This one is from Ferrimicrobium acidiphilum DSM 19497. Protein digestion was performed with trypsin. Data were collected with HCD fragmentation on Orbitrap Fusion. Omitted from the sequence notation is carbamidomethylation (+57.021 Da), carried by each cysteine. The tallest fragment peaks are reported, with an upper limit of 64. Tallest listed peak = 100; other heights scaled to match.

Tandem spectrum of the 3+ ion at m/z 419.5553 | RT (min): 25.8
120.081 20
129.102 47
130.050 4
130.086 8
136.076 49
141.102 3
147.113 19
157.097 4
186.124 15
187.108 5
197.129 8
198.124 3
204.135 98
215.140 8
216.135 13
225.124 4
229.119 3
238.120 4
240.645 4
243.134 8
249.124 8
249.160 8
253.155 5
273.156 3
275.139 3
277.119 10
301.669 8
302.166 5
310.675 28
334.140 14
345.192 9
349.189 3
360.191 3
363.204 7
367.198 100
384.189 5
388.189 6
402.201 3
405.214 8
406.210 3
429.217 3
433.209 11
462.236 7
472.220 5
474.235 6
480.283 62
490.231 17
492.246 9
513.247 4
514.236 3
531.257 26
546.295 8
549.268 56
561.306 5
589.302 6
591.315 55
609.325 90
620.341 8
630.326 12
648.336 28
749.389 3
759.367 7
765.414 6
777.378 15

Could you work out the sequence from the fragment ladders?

For precursor m/z 419.5553 and charge 3+: neutral mass 1255.644 Da.

Take water plus a proton (19.018) as the start and read the y series from the C-terminus:
y1 147.113: +128.095 = K
y2 204.135: +57.022 = G
y3 367.198: +163.063 = Y
y4 480.283: +113.085 = L/I
y5 609.325: +129.042 = E
y(n) 765.414: +156.089 = maybe R, or G + V; order not shown
The whole peptide (MH+) lies 491.24 above the last y ion, matching a gap, not read here

Take a proton (1.007) as the start and read the b series from the N-terminus:
b2 216.135: +215.128 = maybe K + S; order not shown
b3 363.204: +147.069 = F
b4 492.246: +129.042 = E
b5 549.268: +57.022 = G
b6 648.336: +99.068 = V
b7 777.378: +129.042 = E

Partial sequence: <215.128>FEGVELYGK. Any L could be I.

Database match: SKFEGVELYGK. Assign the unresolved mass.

215.128 = SK (calculated 215.127)
Calculated mass 1255.645 Da; observed 1255.644 Da.

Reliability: 99%
What each peak is:
imm. F: 120.081
y1-H2O: 129.102
y1-NH3: 130.086
imm. Y: 136.076
y1: 147.113
int. GV: 157.097
y2-H2O: 186.124
y2-NH3: 187.108
b2-H2O: 198.124
y2: 204.135
int. EL-CO: 215.140
b2: 216.135
int. EL-H2O: 225.124
int. VE: 229.119
y4++: 240.645
int. EL: 243.134
int. FE-CO: 249.124
b5++: 275.139
int. FE: 277.119
int. FEG: 334.140
b3-H2O: 345.192
y3-H2O: 349.189
b3: 363.204
y3: 367.198
int. KFE: 405.214
int. FEGV: 433.209
int. KFEG: 462.236
b4-H2O: 474.235
y4: 480.283
b4: 492.246
b5-H2O: 531.257
b5: 549.268
y5-H2O: 591.315
y5: 609.325
a6: 620.341
b6-H2O: 630.326
b6: 648.336
a7: 749.389
b7-H2O: 759.367
y7: 765.414
b7: 777.378